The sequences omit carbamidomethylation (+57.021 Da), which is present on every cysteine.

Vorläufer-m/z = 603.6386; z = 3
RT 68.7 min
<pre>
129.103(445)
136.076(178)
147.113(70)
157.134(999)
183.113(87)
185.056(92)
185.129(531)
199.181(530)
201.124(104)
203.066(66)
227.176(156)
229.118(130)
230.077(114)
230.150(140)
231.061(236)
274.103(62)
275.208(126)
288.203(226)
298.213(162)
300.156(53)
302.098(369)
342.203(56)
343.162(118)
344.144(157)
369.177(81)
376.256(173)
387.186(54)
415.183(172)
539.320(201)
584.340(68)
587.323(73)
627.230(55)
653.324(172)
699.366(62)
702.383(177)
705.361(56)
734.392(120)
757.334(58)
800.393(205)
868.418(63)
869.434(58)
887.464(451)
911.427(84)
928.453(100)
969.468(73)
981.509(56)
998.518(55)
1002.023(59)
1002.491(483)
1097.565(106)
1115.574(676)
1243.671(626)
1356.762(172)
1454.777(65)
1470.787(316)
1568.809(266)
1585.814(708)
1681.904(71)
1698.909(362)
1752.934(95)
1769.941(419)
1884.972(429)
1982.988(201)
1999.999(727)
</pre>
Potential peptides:
* KPLTM(ox)FFQFSYDLR, 90%
Mods: oxidation on M5
Error: -1.5 ppm
Share of listed intensity explained: 8%
Cleavages seen: 6 of 13
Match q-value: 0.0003
Protein match: Transcriptional regulator HMO1 (HMO1, Q59PR9)
Organism: Candida albicans
Observed mass: 1807.894 Da
Stretches of unproven order: K1-M5, S10-D12, L13-R14
Peak labels:
<pre>
129.103(445) "?"
136.076(178) "Y immonium"
147.113(70) "?"
157.134(999) "?"
183.113(87) "?"
185.056(92) "?"
185.129(531) "?"
199.181(530) "?"
201.124(104) "?"
203.066(66) "?"
227.176(156) "?"
229.118(130) "?"
230.077(114) "?"
230.150(140) "?"
231.061(236) "?"
274.103(62) "?"
275.208(126) "?"
288.203(226) "y2+"
298.213(162) "?"
300.156(53) "?"
302.098(369) "?"
342.203(56) "?"
343.162(118) "?"
344.144(157) "?"
369.177(81) "?"
376.256(173) "?"
387.186(54) "?"
415.183(172) "?"
539.320(201) "?"
584.340(68) "?"
587.323(73) "b5+"
627.230(55) "?"
653.324(172) "y5+"
699.366(62) "?"
702.383(177) "?"
705.361(56) "?"
734.392(120) "b6+"
757.334(58) "?"
800.393(205) "y6+"
868.418(63) "?"
869.434(58) "?"
887.464(451) "?"
911.427(84) "y7-NH3+"
928.453(100) "y7+"
969.468(73) "?"
981.509(56) "?"
998.518(55) "?"
1002.023(59) "?"
1002.491(483) "?"
1097.565(106) "?"
1115.574(676) "?"
1243.671(626) "?"
1356.762(172) "?"
1454.777(65) "?"
1470.787(316) "?"
1568.809(266) "?"
1585.814(708) "?"
1681.904(71) "?"
1698.909(362) "?"
1752.934(95) "?"
1769.941(419) "?"
1884.972(429) "?"
1982.988(201) "?"
1999.999(727) "?"
</pre>
Further peaks fit a co-eluting peptide: AILLDDAIDNLKLDGQYYTKK, charge 4, m/z 603.33; its peaks: 147.11: y1+ | 185.13: b2+ | 275.21: y2+ | 298.21: b3+ | 376.26: y3+ | 539.32: y4+ | 702.38: y5+ | 887.46: y7+ | 1002.49: y8+ | 1115.57: y9+ | 1243.67: y10+ | 1470.79: y12+ | 1585.81: y13+ | 1698.91: y14+ | 1769.94: y15+ | 1884.97: y16+ | 2000.00: y17+

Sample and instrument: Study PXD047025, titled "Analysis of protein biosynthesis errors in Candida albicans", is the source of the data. Sample: Candida albicans. Recorded for this sample: strain: T0; genotype: wild type; material: cells; medium: YPD; time: exponential phase (OD 1.0-1.5). The protease here was trypsin. The data come from Q Exactive.